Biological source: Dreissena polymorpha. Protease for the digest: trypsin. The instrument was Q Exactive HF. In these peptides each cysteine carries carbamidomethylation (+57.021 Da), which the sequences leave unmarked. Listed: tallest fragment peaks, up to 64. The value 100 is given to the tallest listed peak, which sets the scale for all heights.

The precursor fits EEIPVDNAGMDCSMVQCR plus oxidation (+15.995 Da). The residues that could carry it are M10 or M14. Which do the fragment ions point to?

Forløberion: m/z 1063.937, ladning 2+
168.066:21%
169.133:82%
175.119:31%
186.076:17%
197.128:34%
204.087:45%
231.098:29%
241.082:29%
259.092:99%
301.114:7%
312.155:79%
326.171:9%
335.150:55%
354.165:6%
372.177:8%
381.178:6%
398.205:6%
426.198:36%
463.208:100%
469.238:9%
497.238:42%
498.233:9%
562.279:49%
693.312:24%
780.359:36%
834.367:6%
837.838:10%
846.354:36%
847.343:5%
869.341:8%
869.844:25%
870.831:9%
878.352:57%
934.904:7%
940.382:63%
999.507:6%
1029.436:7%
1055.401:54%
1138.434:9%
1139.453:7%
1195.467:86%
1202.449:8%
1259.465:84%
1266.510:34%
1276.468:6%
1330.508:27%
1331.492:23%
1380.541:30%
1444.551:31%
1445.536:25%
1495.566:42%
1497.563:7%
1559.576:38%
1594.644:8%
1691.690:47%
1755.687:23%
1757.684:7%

M10 fits y5 at 693.312, y6 at 780.359 and y7 at 940.382; the alternative, M14, fails to. The site turns out to be M10: EEIPVDNAGM(ox)DCSMVQCR.

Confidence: 99%
Interpreted peaks: 175.119 is y1 | 335.150 is y2 | 463.208 is y3 | 562.279 is y4 | 693.312 is y5 | 780.359 is y6 | 940.382 is y7 | 1055.401 is y8 | 1202.449 is y9 | 1259.465 is y10 | 1330.508 is y11 | 1444.551 is y12 | 1559.576 is y13 | 1755.687 is y15 | 878.352 is y15++ | 934.904 is y16++ | 259.092 is b2 | 372.177 is b3 | 469.238 is b4 | 1195.467 is y10-CH4SO | 1266.510 is y11-CH4SO | 1380.541 is y12-CH4SO | 1495.566 is y13-CH4SO | 1594.644 is y14-CH4SO | 1691.690 is y15-CH4SO | 846.354 is y15-CH4SO++ | 869.341 is y15-H2O++ | 869.844 is y15-NH3++ | 241.082 is b2-H2O | 354.165 is b3-H2O | 231.098 is a2 | 169.133 is internal PV-CO | 197.128 is internal PV | 301.114 is internal DNA | 312.155 is internal PVD | 426.198 is internal PVDN | 497.238 is internal PVDNA